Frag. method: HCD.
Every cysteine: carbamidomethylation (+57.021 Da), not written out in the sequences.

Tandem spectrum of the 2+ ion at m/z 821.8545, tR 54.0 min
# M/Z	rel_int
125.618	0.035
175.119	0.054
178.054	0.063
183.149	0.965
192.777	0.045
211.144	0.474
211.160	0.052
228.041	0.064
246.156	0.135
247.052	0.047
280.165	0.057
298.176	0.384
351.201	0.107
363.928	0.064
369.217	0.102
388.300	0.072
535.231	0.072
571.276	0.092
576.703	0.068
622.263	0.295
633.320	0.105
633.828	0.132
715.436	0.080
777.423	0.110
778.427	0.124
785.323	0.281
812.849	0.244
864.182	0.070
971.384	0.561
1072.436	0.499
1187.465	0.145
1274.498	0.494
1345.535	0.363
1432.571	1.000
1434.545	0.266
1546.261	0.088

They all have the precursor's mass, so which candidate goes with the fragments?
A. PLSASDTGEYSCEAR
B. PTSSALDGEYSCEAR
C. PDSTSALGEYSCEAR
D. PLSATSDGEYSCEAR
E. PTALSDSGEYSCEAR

A. A count of matched b and y ions gives 15 for A, 6 for B, 6 for C, 12 for D and 6 for E.

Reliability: 0.99
Identified fragments:
| m/z | ion |
|---|---|
| 1432.571 | y_13 |
| 183.149 | a_2 |
| 971.384 | y_8 |
| 1072.436 | y_9 |
| 1274.498 | y_11 |
| 211.144 | b_2 |
| 298.176 | b_3 |
| 1345.535 | y_12 |
| 622.263 | y_5 |
| 785.323 | y_6 |
| 812.849 | parent-H2O++ |
| 1187.465 | y_10 |
| 246.156 | y_2 |
| 351.201 | b_4-H2O |
| 369.217 | b_4 |
| 571.276 | b_6 |
| 535.231 | y_4 |
| 280.165 | b_3-H2O |
| 175.119 | y_1 |